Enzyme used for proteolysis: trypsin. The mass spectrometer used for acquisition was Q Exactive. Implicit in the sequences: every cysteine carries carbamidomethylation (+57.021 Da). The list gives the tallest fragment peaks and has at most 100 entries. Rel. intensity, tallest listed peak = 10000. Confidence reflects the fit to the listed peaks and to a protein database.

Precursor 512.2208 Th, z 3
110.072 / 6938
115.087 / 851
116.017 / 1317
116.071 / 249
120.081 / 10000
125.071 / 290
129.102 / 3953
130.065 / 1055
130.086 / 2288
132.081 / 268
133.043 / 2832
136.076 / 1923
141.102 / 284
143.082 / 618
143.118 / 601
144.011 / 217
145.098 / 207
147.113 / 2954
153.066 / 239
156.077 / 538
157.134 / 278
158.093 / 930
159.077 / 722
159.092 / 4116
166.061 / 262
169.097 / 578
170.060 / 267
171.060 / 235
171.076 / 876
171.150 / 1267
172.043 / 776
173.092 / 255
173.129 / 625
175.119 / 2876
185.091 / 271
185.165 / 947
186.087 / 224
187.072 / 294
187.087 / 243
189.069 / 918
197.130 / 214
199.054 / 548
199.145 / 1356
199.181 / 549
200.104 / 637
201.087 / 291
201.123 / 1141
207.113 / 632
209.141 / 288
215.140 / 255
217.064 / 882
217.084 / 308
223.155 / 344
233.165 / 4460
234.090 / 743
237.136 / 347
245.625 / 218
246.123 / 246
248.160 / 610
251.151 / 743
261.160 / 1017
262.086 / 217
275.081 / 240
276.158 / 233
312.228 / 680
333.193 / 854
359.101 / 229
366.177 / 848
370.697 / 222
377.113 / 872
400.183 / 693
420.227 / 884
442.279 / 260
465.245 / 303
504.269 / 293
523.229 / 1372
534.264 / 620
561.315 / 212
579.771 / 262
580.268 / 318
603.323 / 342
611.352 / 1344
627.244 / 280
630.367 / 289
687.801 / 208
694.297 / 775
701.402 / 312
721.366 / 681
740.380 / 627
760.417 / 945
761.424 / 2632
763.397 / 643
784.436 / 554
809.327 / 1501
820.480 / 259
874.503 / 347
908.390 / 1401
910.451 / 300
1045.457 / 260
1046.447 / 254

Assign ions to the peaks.
110.072 (H immonium) | 129.102 (y1-H2O) | 130.086 (y1-NH3) | 133.043 (a1) | 147.113 (y1) | 159.092 (W immonium) | 234.090 (a2) | 262.086 (b2) | 333.193 (y2) | 359.101 (b3-H2O) | 366.177 (internal-DIH) | 377.113 (b3) | 420.227 (y3) | 465.245 (internal-DIHV) | 523.229 (y8++) | 534.264 (y4) | 579.771 (y9++) | 580.268 (y9++ M+1) | 627.244 (b5) | 687.801 (y11++) | 694.297 (y5) | 809.327 (y6) | 908.390 (y7) | 1045.457 (y8)

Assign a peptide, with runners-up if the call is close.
{"CTDIHVDCNSWK": "99%"}

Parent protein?
ShKT domain-containing protein (PANT1444_LOCUS8995, A0A7S0EJK6), residues 110 to 121; number of other genes with the same peptide: 2.